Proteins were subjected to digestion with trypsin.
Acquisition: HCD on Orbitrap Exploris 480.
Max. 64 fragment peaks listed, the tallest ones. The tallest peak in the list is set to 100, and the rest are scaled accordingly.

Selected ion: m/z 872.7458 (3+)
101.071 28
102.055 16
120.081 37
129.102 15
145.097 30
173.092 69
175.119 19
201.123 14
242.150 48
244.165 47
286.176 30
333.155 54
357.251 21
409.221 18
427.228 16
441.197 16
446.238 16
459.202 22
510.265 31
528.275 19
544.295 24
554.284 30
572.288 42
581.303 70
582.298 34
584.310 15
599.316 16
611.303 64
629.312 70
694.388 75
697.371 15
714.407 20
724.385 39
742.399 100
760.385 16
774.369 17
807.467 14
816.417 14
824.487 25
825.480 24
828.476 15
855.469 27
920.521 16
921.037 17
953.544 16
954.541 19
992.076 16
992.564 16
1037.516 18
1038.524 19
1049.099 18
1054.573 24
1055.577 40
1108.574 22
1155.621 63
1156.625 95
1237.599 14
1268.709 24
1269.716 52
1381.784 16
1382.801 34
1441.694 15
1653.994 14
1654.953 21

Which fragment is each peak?
175.12 y(1) +R, 409.22 y(3) +YA, 510.27 y(4) +T, 581.30 y(5) +A, 694.39 y(6) +I, 807.47 y(7) +I, 1037.52 y(9) +DD, 1108.57 y(10) +A, 1237.60 y(11) +E, 1441.69 y(13) +GF, 333.16 b(3) +AFN, 446.24 b(4) +L, 816.42 b(7) +PC[+57.0215]I, 286.18 int. IAT, 102.06 Imm-E, 120.08 Imm-F, 1038.52 y(9) isotope

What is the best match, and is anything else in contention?
* AFNLPC[+57.0215]IETEGFEADDIIATYAR [99%]

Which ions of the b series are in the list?
b3, b4 and b7.

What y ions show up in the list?
y1, y3, y4, y5, y6, y7, y9, y10, y11 and y13.